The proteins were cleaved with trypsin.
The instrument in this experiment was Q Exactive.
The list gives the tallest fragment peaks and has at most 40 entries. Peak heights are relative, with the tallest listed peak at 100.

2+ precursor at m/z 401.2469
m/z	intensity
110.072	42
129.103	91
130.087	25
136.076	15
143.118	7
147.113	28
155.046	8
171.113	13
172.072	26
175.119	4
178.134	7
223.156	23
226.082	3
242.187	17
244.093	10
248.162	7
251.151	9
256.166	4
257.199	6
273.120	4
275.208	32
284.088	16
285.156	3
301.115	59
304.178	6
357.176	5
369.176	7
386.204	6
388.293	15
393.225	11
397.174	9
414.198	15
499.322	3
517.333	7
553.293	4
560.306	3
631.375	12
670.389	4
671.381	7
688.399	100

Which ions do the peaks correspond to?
[(147.113, "y1"), (275.208, "y2"), (388.293, "y3"), (517.333, "y4"), (631.375, "y5"), (688.399, "y6"), (171.113, "b2"), (285.156, "b3"), (414.198, "b4"), (129.103, "y1-H2O"), (130.087, "y1-NH3"), (257.199, "y2-H2O"), (499.322, "y4-H2O"), (670.389, "y6-H2O"), (397.174, "b4-NH3"), (143.118, "a2"), (386.204, "a4"), (172.072, "int GN"), (226.082, "int NE-H2O"), (242.187, "int LK"), (244.093, "int NE"), (301.115, "int GNE"), (357.176, "int NEL")]

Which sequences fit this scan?
  IGNELKK 98%